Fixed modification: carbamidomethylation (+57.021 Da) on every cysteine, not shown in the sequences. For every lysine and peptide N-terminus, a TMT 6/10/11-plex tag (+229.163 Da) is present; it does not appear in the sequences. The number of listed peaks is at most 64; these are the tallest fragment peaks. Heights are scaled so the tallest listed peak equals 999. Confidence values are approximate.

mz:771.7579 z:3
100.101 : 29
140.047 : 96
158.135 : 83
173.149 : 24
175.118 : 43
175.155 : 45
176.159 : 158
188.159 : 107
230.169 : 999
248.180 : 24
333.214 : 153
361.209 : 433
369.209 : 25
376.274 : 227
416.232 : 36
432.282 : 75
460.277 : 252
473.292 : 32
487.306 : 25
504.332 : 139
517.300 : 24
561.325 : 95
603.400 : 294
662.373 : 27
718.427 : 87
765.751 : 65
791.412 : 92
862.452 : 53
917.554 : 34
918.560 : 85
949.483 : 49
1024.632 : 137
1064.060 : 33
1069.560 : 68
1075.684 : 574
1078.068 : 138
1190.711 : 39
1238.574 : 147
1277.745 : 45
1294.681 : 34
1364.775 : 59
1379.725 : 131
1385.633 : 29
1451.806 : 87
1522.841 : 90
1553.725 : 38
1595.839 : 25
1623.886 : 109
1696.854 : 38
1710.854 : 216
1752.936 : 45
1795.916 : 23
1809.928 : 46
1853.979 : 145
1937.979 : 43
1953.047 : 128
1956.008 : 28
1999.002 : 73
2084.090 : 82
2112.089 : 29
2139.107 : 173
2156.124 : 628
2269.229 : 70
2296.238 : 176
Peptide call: MVTETASSSDKDVQK
How sure: 99%
PTMs: only the fixed ones
Mass error: +0.7 ppm
Intensity explained: 64%
Order not shown by the fragments: none
Annotation:
376.274  y1
504.332  y2
603.400  y3
718.427  y4
1075.684  y5
1190.711  y6
1277.745  y7
1364.775  y8
1451.806  y9
1522.841  y10
1623.886  y11
1752.936  y12
1853.979  y13
1953.047  y14
361.209  b1
460.277  b2
561.325  b3
791.412  b5
862.452  b6
949.483  b7
1238.574  b10
1595.839  b11
1710.854  b12
1809.928  b13
1937.979  b14
487.306  y2-NH3
333.214  a1
432.282  a2
765.751  parent-H2O 3+
473.292  int(DK)
230.169  cleaved tag

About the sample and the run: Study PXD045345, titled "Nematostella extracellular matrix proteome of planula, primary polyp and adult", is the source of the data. Organism(s): Nematostella vectensis. Sample conditions: material: decellularized mesoglea (extracellular matrix). Proteins were digested with trypsin. The spectra were recorded on Q Exactive.